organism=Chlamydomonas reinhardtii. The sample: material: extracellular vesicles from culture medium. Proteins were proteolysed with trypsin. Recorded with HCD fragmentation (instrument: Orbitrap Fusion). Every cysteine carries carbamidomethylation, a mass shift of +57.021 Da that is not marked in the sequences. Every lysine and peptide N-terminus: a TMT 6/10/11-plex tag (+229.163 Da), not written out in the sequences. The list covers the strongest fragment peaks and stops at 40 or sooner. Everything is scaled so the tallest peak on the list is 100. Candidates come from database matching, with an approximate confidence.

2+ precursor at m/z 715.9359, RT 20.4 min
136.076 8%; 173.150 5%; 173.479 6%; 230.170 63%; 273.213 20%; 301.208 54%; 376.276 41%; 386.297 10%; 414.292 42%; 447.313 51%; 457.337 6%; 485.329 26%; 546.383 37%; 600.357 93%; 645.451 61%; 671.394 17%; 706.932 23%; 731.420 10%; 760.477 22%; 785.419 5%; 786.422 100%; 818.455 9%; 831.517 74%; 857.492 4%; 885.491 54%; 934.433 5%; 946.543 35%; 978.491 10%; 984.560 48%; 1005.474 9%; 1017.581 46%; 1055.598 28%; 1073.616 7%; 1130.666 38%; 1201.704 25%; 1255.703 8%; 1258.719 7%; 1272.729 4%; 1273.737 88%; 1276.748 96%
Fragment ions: y1 (376.276), y2 (447.313), y3 (546.383), y4 (645.451), y5 (760.477), y6 (831.517), y7 (946.543), y8 (1017.581), y9 (1130.666), b1 (301.208), b2 (414.292), b3 (485.329), b4 (600.357), b5 (671.394), b6 (786.422), b7 (885.491), b8 (984.560), b9 (1055.598), a1 (273.213), a2 (386.297), a3 (457.337), a7 (857.492), precursor-H2O 2+ (706.932), tag ion (230.170)
Peptide matches:
- ALADADVVAK: very high
PTMs: only the fixed ones; Elemental formula: C58[13C]8H113N13[15N]2O19; Monoisotopic mass: 1429.8546 Da; Precursor error: +1.8 ppm; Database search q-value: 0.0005; Taxon: Chlamydomonas reinhardtii; Precursor neutral mass: 1429.857 Da